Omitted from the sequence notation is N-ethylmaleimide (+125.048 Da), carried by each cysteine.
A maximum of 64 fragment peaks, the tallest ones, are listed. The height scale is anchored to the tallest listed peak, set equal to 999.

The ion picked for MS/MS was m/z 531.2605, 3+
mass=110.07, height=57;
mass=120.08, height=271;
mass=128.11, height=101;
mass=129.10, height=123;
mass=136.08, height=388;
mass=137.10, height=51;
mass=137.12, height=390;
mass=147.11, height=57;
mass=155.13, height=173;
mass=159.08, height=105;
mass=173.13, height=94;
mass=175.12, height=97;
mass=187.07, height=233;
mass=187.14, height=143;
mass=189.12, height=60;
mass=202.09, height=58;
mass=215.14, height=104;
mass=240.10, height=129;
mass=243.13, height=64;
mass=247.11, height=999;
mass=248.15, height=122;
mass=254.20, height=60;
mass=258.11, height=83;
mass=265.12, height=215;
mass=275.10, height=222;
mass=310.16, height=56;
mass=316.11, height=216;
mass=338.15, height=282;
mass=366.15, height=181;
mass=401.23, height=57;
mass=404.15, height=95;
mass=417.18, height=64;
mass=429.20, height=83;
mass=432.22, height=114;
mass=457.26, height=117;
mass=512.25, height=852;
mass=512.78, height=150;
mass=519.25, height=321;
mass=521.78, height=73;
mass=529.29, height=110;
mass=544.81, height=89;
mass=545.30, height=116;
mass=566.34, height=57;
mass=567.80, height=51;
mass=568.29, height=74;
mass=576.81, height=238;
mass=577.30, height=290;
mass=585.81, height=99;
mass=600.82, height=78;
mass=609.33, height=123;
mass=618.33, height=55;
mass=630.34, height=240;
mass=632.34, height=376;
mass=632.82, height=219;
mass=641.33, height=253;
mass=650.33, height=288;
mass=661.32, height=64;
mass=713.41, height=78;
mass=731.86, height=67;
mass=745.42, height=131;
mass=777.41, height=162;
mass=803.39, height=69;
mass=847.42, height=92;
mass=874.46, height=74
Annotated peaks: y(1) +K(+8) = 155.13, y(2) +V = 254.20, y(3) +M(ox) = 401.23, y(4) +Q = 529.29, y(5) +T = 630.34, y(6) +F = 777.41, y(7)++ +K(+8) = 457.26, y(8)++ +E = 521.78, y(9)++ +Q = 585.81, y(10)++ +E = 650.33, y(11)++ +Y = 731.86, y(1)-H2O = 137.12, y(5)-CH4SO = 566.34, y(6)-CH4SO = 713.41, y(8)-H2O++ = 512.78, y(9)-H2O++ = 576.81, y(9)-NH3++ = 577.30, y(10)-CH4SO++ = 618.33, y(10)-H2O++ = 641.33, b(2)-H2O = 275.10, b(3)-H2O = 404.15, a(2) = 265.12, int. EQ-H2O = 240.10, int. EQ = 258.11, immonium F = 120.08, immonium Y = 136.08
Best candidate: EYEQEK(+8)FTQM(ox)VK(+8) (near certain, 99%)
Modified residues: a heavy SILAC label on K6, oxidation on M10 and a heavy SILAC label on K12
Error: +1.6 ppm
Explained intensity: 41%
Bonds covered: 11 of 11
Neutral mass: 1590.760 Da
Residues the ladder does not order: none

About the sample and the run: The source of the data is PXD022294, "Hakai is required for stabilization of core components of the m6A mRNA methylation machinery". In terms of species, the sample is from Drosophila melanogaster. Protease: trypsin. Fragment spectra were generated by HCD and measured on Q Exactive Plus.